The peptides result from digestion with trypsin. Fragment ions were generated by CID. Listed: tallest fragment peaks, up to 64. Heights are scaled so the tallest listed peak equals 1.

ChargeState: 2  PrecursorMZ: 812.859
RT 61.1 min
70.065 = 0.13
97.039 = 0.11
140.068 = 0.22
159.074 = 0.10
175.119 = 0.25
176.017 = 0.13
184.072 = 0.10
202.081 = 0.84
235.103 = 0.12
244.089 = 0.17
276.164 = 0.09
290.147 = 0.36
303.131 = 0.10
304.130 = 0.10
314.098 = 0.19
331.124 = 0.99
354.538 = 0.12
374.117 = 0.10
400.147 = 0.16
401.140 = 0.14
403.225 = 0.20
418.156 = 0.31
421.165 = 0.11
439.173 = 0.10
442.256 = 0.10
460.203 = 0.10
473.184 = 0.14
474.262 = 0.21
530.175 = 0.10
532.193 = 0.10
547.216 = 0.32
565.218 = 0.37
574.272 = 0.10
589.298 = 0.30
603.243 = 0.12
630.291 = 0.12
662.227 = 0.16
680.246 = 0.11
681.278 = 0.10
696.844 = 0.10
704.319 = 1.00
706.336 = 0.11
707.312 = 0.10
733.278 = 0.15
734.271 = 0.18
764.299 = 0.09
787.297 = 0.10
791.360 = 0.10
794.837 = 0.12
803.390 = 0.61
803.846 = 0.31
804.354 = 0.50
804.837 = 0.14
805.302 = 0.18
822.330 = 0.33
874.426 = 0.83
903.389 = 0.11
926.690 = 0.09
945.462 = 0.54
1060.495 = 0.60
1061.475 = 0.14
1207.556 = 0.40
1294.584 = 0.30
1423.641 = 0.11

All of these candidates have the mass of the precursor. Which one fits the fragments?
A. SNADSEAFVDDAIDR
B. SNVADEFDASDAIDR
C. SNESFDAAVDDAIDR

Which one? C, SNESFDAAVDDAIDR.

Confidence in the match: 99%
Marked peaks: 175.119 [y1 +R], 290.147 [y2 +D], 403.225 [y3 +I], 474.262 [y4 +A], 589.298 [y5 +D], 704.319 [y6 +D], 803.390 [y7 +V], 874.426 [y8 +A], 945.462 [y9 +A], 1060.495 [y10 +D], 1207.556 [y11 +F], 1294.584 [y12 +S], 1423.641 [y13 +E], 202.081 [b2 +SN], 331.124 [b3 +E], 418.156 [b4 +S], 565.218 [b5 +F], 680.246 [b6 +D], 822.330 [b8 +AA], 184.072 [b2-H2O], 314.098 [b3-NH3], 400.147 [b4-H2O], 547.216 [b5-H2O], 733.278 [b7-H2O], 734.271 [b7-NH3], 805.302 [b8-NH3], 903.389 [b9-H2O], 303.131 [a3], 803.846 [precursor-H2O^2], 804.354 [precursor-NH3^2]